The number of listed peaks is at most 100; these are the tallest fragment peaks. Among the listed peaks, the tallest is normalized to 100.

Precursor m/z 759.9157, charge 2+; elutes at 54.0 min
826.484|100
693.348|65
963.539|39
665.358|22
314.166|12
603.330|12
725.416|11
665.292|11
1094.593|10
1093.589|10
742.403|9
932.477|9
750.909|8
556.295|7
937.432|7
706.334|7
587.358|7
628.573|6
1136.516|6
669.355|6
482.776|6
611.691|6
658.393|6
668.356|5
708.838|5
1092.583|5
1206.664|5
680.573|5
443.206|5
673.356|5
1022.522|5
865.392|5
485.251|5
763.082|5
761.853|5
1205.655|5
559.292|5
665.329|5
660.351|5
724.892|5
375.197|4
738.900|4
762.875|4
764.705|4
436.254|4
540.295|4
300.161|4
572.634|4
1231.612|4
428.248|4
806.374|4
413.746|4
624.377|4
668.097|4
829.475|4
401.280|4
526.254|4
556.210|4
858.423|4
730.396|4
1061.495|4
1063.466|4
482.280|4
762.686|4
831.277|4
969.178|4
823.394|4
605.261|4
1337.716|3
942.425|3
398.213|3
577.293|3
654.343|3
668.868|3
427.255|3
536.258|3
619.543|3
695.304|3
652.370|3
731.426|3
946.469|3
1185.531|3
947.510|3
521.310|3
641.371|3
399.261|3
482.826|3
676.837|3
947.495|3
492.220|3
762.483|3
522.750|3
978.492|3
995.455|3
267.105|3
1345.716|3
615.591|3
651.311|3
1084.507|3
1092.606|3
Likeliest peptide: ALELEHPAAWLLR (prob. 0.99)
PTMs: none; Chemical formula: C71H111N19O18; Precursor mass error: -12.2 ppm; Bond coverage: 8 of 12; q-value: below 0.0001; Order taken from the database: A1-E3, P7-A8, L12-R13
Assignments:
  401.28 y3+ +LLR
  587.36 y4+ +W
  658.39 y5+ +A
  826.48 y7+ +PA
  413.75 y7++
  963.54 y8+ +H
  482.28 y8++
  1092.61 y9+ +E
  1205.66 y10+ +L
  603.33 y10++
  314.17 b3+ +ALE
  427.26 b4+ +L
  556.30 b5+ +E
  693.35 b6+ +H
  932.48 b9+ +PAA
  1231.61 b11+ +WL
  641.37 y5-NH3+
  665.36 a6+
  750.91 p-H2O++
  267.11 internal EH
  485.25 internal LELE
  652.37 internal PAAWLL
  1206.66 y10+ 13C

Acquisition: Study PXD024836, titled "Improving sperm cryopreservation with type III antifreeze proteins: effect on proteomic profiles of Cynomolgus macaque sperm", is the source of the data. The sample: organism: Macaca fascicularis; material: sperm. Enzyme used for proteolysis: trypsin. Data acquired on timsTOF Pro.